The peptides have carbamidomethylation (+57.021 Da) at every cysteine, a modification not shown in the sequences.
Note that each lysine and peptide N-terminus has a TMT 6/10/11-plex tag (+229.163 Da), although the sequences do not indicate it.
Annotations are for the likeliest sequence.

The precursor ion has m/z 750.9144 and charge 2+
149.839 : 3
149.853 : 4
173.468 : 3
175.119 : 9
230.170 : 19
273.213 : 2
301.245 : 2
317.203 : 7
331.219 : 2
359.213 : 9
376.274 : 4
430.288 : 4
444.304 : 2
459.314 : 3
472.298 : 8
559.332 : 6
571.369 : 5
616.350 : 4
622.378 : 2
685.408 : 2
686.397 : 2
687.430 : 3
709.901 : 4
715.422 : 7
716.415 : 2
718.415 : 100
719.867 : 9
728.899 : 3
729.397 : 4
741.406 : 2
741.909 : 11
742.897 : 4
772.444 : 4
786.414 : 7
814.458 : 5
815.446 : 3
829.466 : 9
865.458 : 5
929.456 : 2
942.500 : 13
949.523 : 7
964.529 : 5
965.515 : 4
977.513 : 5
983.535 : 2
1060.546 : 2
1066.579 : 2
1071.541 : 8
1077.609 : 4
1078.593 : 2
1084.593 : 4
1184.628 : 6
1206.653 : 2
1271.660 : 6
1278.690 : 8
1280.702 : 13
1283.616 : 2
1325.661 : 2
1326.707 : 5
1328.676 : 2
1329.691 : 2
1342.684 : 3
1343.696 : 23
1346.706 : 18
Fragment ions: 175.119 [y1], 230.170 [whole tag], 317.203 [b1], 430.288 [b2], 559.332 [b3], 616.350 [b4], 687.430 [a5], 715.422 [b5], 729.397 [y7], 741.909 [precursor-H2O++], 772.444 [b6], 786.414 [y8], 829.466 [b7], 942.500 [y10], 965.515 [b9-H2O], 983.535 [b9], 1066.579 [b10-H2O], 1071.541 [y11], 1084.593 [b10], 1184.628 [y12], 1326.707 [b12]
Assignment: SLEGVGGPGTIER
ID confidence: 99%
Other contenders: none close
Modified residues: only the fixed ones
Molecular formula: C61[13C]4H110N17[15N]O22
Calculated monoisotopic mass: 1499.8147 Da
Mass error: -0.3 ppm
Cleavages seen: 10 of 12
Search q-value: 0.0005
From protein: Protein kinase domain-containing protein (CHLRE_10g431950v5, A0A2K3D9X3)
Residues: 472-484
Apparently also in the isolation window: EIVNEYM[+15.9949]K, charge 2, m/z 750.41; its peaks: 376.274 [y1], 472.298 [b2], 571.369 [b3], 685.408 [b4], 814.458 [b5], 977.513 [b6]

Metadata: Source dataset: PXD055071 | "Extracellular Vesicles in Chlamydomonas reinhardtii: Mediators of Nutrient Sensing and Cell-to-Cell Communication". Species sampled: Chlamydomonas reinhardtii. The sample: material: extracellular vesicles from culture medium. Cleavage enzyme: trypsin. Which instrument and fragmentation? Orbitrap Fusion and HCD.